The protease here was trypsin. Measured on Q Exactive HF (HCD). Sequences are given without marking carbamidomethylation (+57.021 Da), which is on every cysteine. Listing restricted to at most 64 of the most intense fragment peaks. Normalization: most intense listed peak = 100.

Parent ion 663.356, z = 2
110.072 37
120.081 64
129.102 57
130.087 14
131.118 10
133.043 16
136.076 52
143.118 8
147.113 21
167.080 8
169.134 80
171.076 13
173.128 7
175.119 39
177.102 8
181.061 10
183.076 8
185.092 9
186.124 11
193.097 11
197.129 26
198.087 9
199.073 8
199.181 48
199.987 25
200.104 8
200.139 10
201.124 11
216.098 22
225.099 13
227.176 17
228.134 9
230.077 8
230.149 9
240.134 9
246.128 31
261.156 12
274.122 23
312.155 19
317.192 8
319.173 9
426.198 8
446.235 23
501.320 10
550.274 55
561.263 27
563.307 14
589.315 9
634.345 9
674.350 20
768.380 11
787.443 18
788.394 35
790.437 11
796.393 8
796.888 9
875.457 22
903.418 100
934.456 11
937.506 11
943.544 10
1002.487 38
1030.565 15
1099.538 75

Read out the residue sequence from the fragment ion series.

The neutral mass is 1324.697 Da for the 2+ precursor at m/z 663.356.

y series from the C-terminal end, starting value H2O + H+ (19.018):
y1 175.119: +156.101 = R
y3 317.192: +142.073 = a gap consistent with A + A
y4 446.235: +129.043 = E
y5 561.263: +115.028 = D
y6 674.350: +113.087 = L/I
y7 788.394: +114.044 = N
y8 903.418: +115.024 = D
y9 1002.487: +99.069 = V
y10 1099.538: +97.051 = P
MH+ minus the last y ion: 226.17 = a gap consistent with L/I + L/I

These steps get as far as [226.17]PVDNLDE[142.073]R, leaving the gaps open. Mass does not tell L from I, so L stands for either.

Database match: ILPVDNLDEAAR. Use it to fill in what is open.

IL accounts for the 226.17 gap (calc. 226.168).
AA accounts for the 142.073 gap (calc. 142.074).
Peptide mass: 1324.699 Da (calculated).

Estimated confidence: confident, 99%
Peak identities: 175.119 y1 +R | 317.192 y3 +AA | 446.235 y4 +E | 561.263 y5 +D | 674.350 y6 +L | 788.394 y7 +N | 903.418 y8 +D | 1002.487 y9 +V | 1099.538 y10 +P | 550.274 y10^2 | 227.176 b2 +IL | 199.181 a2 | 312.155 internal-PVD | 426.198 internal-PVDN